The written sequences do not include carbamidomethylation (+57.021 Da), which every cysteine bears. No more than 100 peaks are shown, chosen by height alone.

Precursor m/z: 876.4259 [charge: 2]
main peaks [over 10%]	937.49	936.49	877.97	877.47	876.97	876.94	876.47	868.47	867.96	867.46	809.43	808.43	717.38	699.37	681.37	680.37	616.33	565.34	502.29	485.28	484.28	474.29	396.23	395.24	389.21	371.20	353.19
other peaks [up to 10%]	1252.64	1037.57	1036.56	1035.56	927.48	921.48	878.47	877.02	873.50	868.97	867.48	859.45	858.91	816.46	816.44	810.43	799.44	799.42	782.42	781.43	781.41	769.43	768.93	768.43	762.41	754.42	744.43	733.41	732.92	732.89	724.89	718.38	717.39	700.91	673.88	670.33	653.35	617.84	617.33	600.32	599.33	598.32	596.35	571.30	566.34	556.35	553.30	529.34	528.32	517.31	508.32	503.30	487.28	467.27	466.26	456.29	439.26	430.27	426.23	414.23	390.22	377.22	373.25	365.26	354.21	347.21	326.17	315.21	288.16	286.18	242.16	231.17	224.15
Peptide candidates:
#1 ESATLNTVQQDGIM(ox)TK (very high, 99%)
Chemical formula: C71H122N20O29S
Matched intensity: 39%
Bond coverage: 12 of 15
Protein: Isocitrate dehydrogenase [NADP], mitochondrial (IDP1, P21954)
Organism: Saccharomyces cerevisiae
Precursor neutral mass: 1750.837 Da
Ions assigned: y3+ at 395.24, y4+ at 508.32, y5+ at 565.34, y6+ at 680.37, y7+ at 808.43, y8+ at 936.49, y9+ at 1035.56, y13++ at 732.92, y14++ at 768.43, b3+ at 288.16, b4+ at 389.21, b5+ at 502.29, b6+ at 616.33, b7+ at 717.38, b8+ at 816.44, y2-NH3+ at 231.17, y3-H2O+ at 377.22, b4-H2O+ at 371.20, b5-H2O+ at 484.28, b6-H2O+ at 598.32, b7-H2O+ at 699.37, b8-NH3+ at 799.44, b9-NH3+ at 927.48, a5+ at 474.29, parent-H2O++ at 867.46, b5-H2O+ iso1 at 485.28, b5+ iso1 at 503.30, y5+ iso1 at 566.34, b6+ iso1 at 617.33, y6+ iso1 at 681.37, y7+ iso1 at 809.43, y8+ iso1 at 937.49

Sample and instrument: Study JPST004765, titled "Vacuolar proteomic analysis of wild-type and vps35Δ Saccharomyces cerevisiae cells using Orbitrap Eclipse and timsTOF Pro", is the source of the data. The origin of the sample is Saccharomyces cerevisiae. Enzyme used for proteolysis: trypsin. Fragment tolerance: 0.5 m/z.